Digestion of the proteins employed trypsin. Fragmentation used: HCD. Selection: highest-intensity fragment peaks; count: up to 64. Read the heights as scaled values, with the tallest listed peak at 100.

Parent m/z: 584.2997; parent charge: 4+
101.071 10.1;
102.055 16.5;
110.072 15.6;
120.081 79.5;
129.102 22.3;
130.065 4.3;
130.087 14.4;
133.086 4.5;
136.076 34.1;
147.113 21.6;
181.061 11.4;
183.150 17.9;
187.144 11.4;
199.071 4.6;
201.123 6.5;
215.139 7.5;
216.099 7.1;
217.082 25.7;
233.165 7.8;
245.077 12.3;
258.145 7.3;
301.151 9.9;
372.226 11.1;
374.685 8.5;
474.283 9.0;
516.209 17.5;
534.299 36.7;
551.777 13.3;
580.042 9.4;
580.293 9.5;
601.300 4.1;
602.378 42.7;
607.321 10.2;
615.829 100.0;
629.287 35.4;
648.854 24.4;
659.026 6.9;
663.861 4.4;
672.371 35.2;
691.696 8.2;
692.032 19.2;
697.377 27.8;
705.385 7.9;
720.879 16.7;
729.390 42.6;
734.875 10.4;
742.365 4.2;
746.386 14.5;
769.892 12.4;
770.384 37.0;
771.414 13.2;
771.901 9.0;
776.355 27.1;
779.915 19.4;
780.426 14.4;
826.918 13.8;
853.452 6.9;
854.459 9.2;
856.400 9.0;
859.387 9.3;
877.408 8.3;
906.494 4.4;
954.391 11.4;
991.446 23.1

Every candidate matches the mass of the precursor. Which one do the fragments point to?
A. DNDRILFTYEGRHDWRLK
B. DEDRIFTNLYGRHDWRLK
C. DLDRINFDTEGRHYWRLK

DEDRIFTNLYGRHDWRLK (B). Counting the matched b and y ions gives 4 for A, 17 for B and 2 for C.

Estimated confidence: 99%
Interpreted peaks: Imm-E (102.055), Imm-H (110.072), Imm-F (120.081), y1-H2O+ (129.102), y1-NH3+ (130.087), Imm-Y (136.076), y1+ (147.113), internal TN (216.099), a2+ (217.082), b2+ (245.077), b4+ (516.209), y8++ (534.299), prec-NH3++++ (580.042), prec-NH3++++ M+1 (580.293), y4+ (602.378), y9-NH3++ (607.321), y9++ (615.829), b5+ (629.287), y15+++ (659.026), y10-NH3++ (663.861), y10++ (672.371), y16+++ (697.377), y11-NH3++ (720.879), y11++ (729.390), y12-NH3++ (771.414), b6+ (776.355), y12++ (779.915), y13++ (853.452), y6+ (854.459), b7-H2O+ (859.387), b7+ (877.408), b8+ (991.446)